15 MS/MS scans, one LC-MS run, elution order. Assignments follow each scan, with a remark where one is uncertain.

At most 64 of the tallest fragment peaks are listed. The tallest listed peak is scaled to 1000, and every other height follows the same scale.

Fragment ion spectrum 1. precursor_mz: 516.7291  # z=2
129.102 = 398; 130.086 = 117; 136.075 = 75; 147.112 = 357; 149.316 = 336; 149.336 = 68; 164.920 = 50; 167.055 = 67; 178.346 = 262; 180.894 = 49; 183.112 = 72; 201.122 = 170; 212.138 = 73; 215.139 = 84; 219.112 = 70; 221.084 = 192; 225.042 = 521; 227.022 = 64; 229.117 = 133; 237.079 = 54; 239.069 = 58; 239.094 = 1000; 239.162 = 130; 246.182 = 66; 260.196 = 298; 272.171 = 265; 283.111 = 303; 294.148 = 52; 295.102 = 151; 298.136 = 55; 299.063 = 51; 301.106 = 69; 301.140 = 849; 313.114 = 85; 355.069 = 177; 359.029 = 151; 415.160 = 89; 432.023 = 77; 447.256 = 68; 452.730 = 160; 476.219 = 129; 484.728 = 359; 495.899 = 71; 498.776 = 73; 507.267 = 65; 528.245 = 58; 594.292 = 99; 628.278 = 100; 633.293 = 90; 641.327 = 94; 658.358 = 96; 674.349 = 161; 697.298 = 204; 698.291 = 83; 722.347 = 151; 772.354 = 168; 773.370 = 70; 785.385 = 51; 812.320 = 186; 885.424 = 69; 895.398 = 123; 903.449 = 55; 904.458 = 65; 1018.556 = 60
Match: M(ox)YQM(ox)NSVK [probable]
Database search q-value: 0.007
Precursor neutral mass: 1031.444 Da
Residues whose order the peaks leave open: N5-S6
What each peak is: y1 at 147.112, y2 at 246.182, y4 at 447.256, y5 at 594.292, y6 at 722.347, y7 at 885.424, y1-H2O at 129.102, y1-NH3 at 130.086, a2 at 283.111, precursor-CH4SO²⁺ at 484.728, immonium Y at 136.075

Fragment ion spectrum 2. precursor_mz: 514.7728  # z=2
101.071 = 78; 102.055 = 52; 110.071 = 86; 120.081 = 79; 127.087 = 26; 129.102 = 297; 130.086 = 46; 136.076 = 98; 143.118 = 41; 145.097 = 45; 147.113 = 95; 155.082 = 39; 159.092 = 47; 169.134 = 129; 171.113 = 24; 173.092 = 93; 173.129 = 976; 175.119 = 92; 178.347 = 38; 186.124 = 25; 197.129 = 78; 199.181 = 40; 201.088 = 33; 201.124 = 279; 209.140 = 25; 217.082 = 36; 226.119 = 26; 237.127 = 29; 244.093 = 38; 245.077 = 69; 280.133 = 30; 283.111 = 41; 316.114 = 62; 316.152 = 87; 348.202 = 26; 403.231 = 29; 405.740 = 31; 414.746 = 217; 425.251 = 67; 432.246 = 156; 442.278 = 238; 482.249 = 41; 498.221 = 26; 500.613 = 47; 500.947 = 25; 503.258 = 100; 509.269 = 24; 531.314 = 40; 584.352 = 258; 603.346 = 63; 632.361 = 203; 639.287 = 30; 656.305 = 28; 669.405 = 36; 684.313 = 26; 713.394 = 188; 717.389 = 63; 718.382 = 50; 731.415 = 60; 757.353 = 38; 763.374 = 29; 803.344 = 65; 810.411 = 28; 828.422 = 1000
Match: LSDEPKPSR [unlikely]
Precursor neutral mass: 1027.531 Da
What each peak is: y1 at 175.119, y5 at 584.352, y6 at 713.394, y7 at 828.422, b2 at 201.124, b3 at 316.152, y7-H2O at 810.411, a2 at 173.129, int(DE-CO) at 217.082, int(DE) at 245.077, immonium E at 102.055

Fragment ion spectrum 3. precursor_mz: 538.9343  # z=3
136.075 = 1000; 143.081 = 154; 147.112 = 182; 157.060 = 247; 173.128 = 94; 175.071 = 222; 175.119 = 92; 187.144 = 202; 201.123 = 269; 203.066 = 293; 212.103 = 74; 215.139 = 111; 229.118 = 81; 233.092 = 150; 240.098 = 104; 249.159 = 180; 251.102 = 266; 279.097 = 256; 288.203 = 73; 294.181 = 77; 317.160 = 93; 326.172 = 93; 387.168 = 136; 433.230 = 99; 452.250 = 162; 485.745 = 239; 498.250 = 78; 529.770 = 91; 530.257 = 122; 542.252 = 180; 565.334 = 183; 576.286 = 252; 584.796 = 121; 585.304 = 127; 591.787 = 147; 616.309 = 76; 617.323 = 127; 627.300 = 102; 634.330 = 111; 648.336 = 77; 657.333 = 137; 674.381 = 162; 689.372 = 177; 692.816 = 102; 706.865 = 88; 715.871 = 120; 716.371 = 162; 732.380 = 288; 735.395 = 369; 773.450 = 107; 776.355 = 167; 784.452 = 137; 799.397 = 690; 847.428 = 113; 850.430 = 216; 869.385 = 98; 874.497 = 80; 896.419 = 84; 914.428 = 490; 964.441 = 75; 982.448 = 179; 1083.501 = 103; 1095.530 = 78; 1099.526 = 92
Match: not identified
Precursor neutral mass: 1613.781 Da

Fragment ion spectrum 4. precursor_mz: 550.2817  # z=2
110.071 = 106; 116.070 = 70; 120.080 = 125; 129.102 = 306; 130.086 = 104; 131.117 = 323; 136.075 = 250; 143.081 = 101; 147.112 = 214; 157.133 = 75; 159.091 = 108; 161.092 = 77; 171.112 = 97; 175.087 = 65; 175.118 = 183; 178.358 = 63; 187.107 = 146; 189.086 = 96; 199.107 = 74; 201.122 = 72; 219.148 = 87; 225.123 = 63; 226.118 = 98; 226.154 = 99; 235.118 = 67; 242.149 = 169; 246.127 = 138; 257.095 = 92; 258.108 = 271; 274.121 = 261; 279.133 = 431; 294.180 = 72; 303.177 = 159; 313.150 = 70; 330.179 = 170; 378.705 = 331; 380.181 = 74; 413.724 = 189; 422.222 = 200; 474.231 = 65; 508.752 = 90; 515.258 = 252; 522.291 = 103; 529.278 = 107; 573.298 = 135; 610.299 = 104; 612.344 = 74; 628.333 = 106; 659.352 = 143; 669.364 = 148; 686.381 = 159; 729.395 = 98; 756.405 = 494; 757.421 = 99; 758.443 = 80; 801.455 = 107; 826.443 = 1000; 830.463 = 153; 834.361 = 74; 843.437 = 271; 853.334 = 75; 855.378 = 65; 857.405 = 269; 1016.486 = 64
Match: LC(cam)PTLPDGAR [probable]
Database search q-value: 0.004
Precursor neutral mass: 1098.549 Da
Residues whose order the peaks leave open: L1-C2, T4-L5, P6-D7, G8-A9
What each peak is: y1 at 175.118, y3 at 303.177, y5 at 515.258, y7 at 729.395, y8 at 826.443, y8²⁺ at 413.724, b2 at 274.121, a2 at 246.127

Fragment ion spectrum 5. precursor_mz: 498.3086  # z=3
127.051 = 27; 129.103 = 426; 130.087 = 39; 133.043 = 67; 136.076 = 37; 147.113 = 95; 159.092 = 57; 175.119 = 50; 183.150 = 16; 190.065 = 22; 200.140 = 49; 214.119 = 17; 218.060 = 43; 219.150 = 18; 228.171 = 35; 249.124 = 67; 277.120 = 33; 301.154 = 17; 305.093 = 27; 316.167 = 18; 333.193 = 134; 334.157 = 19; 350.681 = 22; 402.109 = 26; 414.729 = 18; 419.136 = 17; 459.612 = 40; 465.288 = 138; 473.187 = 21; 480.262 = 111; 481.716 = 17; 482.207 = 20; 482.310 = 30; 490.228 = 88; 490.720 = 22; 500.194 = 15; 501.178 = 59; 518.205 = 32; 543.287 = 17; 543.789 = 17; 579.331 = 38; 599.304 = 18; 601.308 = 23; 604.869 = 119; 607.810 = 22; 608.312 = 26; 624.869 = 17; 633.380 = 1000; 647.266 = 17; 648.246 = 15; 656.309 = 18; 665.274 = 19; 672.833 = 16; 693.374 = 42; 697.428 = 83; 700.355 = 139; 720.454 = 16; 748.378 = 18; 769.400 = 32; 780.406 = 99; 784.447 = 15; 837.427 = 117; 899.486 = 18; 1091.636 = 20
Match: VKGPFQVVRPPLR [likely]
Precursor neutral mass: 1491.904 Da
What each peak is: y1 at 175.119, y4 at 482.310, y10²⁺ at 604.869, y11²⁺ at 633.380, y12²⁺ at 697.428, b2 at 228.171, y4-NH3 at 465.288, y6-NH3 at 720.454, y11-NH3²⁺ at 624.869, b10-NH3 at 1091.636
Another precursor seems to contribute: C(cam)GSNVFWK (2+), giving y1 at 147.113, b2 at 218.060, b3 at 305.093, y2 at 333.193, b4 at 419.136, y3 at 480.262, b5 at 518.205, y4 at 579.331, b6 at 665.274, y5 at 693.374, y6 at 780.406, y7 at 837.427

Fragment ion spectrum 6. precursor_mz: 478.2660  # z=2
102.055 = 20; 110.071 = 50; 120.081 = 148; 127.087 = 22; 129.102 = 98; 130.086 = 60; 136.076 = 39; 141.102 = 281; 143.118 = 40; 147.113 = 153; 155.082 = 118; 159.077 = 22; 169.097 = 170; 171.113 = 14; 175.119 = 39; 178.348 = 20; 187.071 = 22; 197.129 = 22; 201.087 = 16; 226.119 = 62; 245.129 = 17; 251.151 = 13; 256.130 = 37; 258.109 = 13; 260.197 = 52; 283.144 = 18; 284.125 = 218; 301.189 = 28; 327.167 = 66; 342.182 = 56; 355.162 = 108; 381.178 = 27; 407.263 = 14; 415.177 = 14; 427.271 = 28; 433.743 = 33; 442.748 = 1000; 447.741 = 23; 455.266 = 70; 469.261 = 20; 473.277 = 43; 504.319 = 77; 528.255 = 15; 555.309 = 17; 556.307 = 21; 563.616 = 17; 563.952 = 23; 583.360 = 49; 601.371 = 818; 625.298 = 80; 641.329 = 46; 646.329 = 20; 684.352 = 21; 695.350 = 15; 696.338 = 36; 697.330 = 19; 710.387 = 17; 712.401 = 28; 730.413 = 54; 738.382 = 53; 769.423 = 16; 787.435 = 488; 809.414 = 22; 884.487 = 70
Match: no reliable match
Precursor neutral mass: 954.517 Da

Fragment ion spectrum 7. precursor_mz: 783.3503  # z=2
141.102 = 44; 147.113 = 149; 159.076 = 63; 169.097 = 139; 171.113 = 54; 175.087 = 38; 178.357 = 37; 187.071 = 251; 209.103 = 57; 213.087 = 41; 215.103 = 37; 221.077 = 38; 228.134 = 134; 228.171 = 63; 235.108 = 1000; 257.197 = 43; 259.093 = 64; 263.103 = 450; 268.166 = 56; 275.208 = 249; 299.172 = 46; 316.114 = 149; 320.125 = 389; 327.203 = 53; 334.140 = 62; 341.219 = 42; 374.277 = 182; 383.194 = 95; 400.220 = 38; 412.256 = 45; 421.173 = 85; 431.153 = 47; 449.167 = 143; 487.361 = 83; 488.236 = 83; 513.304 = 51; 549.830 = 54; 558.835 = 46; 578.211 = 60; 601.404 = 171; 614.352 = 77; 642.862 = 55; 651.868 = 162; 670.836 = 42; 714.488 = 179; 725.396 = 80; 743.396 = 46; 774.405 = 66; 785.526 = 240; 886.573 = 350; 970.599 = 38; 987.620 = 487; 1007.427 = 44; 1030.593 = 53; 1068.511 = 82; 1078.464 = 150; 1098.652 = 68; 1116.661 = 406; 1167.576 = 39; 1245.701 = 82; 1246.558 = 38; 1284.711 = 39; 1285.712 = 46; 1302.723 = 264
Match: KWLC(cam)C(cam)MQAPAVDS [possible]
Precursor neutral mass: 1564.686 Da
What each peak is: y2 at 221.077, y5 at 488.236, b7 at 1007.427, b8 at 1078.464, b10 at 1246.558

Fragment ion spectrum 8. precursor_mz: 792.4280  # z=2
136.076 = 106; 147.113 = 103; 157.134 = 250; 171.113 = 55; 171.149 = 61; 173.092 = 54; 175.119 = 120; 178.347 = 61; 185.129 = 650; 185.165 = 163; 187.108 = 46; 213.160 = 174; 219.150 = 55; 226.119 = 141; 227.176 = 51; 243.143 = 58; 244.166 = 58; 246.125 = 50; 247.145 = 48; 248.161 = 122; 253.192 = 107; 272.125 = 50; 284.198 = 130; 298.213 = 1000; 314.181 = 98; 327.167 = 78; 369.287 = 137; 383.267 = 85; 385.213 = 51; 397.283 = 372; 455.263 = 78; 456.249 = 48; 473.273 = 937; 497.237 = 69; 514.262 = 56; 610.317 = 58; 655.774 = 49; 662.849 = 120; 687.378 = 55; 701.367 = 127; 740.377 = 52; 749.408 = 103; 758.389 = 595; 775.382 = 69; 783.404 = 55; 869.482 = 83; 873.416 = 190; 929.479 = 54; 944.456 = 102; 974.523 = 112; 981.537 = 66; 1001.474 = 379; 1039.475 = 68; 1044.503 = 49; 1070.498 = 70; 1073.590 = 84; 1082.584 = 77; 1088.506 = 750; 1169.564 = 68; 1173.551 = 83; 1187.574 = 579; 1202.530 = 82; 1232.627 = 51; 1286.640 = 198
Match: ALLIEDGGGLQSASPR [possible]
Precursor neutral mass: 1582.841 Da
What each peak is: y1 at 175.119, y10 at 929.479, y11 at 1044.503, y12 at 1173.551, y13 at 1286.640, b2 at 185.129, b3 at 298.213, a2 at 157.134

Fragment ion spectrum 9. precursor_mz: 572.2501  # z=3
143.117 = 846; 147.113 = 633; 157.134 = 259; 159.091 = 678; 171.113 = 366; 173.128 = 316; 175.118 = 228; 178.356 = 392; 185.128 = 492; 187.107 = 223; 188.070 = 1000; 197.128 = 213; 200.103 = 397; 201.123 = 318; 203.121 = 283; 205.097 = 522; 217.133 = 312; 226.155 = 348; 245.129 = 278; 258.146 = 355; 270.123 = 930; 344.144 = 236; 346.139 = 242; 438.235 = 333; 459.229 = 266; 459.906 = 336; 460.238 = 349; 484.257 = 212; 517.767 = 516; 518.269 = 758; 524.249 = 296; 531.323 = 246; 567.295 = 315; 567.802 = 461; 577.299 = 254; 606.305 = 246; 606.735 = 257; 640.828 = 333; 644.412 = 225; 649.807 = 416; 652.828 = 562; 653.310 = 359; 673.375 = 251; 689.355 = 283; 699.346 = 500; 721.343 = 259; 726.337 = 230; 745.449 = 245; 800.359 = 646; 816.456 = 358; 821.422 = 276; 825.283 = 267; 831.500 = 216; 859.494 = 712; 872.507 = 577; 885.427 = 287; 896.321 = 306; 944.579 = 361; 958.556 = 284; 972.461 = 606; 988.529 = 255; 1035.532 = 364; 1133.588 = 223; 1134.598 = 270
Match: EGDDSEDLKFWMDK [possible]
Precursor neutral mass: 1713.728 Da
What each peak is: y1 at 147.113, y5 at 726.337, y7²⁺ at 484.257, y10²⁺ at 649.807, immonium W at 159.091
Another precursor seems to contribute: GLSWNFYQK (2+), giving b2 at 171.113, b3 at 258.146, y3 at 438.235, y5 at 699.346, y6 at 885.427, y7 at 972.461

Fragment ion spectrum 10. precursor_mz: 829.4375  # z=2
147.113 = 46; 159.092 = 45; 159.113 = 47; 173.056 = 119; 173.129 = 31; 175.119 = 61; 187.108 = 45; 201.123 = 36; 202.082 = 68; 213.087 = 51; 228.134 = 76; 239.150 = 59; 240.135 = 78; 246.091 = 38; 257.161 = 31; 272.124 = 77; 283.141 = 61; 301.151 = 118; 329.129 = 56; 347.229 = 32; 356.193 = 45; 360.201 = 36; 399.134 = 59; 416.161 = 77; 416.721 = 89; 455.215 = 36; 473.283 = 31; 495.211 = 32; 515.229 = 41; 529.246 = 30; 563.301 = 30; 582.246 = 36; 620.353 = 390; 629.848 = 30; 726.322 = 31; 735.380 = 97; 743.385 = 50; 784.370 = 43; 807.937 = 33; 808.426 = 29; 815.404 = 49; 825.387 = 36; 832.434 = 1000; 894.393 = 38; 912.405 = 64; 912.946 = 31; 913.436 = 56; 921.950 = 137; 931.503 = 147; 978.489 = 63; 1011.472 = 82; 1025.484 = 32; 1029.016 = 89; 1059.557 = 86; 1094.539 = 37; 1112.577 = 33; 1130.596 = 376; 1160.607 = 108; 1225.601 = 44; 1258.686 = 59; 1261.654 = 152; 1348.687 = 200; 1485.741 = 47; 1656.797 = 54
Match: not identified
Precursor neutral mass: 1656.860 Da
Some peaks fit a peptide that may have been co-isolated: VSNMTIWGNHSTTQVPDFLNAR (3+), giving y1 at 175.119, b2 at 187.108, b3 at 301.151, y3 at 360.201, y4 at 473.283, y5 at 620.353, y6 at 735.380, y7 at 832.434, y8 at 931.503, y9 at 1059.557, y10 at 1160.607, y11 at 1261.654, y12 at 1348.687, y13 at 1485.741

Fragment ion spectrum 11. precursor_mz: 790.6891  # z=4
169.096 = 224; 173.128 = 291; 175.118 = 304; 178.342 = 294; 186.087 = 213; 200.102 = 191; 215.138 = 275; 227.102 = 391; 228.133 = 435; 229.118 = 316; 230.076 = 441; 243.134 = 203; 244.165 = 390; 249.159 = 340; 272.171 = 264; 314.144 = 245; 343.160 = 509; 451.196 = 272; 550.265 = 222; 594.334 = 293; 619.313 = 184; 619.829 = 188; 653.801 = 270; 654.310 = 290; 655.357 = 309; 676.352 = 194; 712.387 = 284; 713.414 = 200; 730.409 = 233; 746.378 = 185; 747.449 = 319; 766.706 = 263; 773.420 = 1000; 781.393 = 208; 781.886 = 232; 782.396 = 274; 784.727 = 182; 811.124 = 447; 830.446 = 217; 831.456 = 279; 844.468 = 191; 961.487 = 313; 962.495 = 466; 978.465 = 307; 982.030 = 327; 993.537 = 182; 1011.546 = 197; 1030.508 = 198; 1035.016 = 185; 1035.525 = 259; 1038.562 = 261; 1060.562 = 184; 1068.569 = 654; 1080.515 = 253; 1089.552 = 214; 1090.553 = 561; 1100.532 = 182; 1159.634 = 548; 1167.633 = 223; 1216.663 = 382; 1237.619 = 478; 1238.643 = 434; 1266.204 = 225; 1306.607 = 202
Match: unassigned
Precursor neutral mass: 3158.727 Da

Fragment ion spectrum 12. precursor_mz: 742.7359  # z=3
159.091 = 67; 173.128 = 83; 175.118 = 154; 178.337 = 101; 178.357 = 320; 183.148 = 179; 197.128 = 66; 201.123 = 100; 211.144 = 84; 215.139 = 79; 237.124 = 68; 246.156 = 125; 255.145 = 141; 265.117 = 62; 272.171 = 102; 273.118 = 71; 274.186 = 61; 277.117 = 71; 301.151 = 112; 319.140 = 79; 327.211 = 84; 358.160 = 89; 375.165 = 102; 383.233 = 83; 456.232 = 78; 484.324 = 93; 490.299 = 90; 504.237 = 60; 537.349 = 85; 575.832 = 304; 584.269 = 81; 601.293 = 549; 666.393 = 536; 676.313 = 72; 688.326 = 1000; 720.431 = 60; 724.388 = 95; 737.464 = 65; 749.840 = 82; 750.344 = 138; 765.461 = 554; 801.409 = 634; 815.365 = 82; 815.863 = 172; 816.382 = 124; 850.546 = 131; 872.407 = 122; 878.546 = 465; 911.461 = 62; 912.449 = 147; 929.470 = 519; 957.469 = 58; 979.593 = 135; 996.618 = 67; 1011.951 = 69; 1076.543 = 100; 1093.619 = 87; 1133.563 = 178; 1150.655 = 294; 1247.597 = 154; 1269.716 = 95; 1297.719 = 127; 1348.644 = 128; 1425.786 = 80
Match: none found
Precursor neutral mass: 2225.186 Da

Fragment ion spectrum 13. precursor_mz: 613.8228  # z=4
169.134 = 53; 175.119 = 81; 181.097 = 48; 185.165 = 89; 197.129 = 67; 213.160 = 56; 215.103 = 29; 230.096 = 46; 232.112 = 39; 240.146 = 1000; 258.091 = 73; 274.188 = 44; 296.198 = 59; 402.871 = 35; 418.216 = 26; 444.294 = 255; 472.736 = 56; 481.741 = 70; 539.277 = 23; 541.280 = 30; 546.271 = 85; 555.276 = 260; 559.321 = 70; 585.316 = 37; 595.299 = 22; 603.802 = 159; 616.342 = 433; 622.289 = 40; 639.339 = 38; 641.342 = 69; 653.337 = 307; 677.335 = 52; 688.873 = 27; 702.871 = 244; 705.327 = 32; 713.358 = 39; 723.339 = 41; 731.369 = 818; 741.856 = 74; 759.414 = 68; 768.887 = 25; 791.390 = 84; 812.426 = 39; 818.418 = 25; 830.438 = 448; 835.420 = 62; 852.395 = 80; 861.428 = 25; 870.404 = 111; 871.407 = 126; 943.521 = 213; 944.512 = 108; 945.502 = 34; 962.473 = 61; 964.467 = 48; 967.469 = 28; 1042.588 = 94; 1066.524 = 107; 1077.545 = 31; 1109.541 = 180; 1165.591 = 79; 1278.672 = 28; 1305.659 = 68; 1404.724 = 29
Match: no peptide assigned
Precursor neutral mass: 2451.262 Da

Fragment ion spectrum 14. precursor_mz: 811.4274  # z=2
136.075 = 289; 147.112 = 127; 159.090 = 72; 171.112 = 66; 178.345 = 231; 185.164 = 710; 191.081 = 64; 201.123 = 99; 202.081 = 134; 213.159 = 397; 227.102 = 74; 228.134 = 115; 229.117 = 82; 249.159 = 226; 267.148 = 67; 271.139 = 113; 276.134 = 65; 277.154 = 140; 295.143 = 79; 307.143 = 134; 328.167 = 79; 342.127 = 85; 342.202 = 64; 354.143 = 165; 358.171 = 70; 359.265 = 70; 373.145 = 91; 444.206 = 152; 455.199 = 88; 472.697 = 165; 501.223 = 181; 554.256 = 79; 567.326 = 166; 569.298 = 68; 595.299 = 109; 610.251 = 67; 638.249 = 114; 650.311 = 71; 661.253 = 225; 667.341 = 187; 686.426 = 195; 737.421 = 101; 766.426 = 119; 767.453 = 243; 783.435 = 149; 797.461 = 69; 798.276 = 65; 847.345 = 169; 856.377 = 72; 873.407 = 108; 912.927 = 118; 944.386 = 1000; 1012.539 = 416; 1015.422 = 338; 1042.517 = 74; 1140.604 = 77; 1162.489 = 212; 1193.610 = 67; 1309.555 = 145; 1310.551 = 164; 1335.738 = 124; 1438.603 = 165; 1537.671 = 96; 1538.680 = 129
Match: no reliable match
Precursor neutral mass: 1620.840 Da

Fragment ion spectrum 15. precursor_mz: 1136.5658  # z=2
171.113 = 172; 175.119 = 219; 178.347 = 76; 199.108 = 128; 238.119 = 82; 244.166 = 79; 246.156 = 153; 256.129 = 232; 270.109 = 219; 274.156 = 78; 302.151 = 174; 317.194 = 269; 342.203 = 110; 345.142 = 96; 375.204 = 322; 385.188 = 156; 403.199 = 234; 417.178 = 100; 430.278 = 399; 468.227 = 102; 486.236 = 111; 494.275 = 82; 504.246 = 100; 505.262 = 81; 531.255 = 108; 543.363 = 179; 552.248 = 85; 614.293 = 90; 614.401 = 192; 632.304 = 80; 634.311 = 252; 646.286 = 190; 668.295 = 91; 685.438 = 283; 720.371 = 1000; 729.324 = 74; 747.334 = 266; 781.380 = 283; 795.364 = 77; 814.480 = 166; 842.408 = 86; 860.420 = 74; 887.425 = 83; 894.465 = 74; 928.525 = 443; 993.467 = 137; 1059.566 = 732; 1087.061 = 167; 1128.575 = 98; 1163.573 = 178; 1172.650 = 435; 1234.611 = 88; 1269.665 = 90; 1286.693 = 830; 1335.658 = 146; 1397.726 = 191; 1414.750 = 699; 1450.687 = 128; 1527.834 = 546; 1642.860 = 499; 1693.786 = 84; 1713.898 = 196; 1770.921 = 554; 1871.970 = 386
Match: no confident match
Precursor neutral mass: 2271.117 Da

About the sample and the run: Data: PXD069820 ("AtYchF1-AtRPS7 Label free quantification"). Sample origin: Arabidopsis thaliana. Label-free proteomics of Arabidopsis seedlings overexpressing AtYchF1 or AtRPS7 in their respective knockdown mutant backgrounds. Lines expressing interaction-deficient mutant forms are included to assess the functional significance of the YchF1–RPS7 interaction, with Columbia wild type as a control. Experimental condition: material: whole seedlings; time: 11 days old. Enzyme used for proteolysis: trypsin. Note that the data were acquired on Orbitrap Fusion Lumos with HCD fragmentation.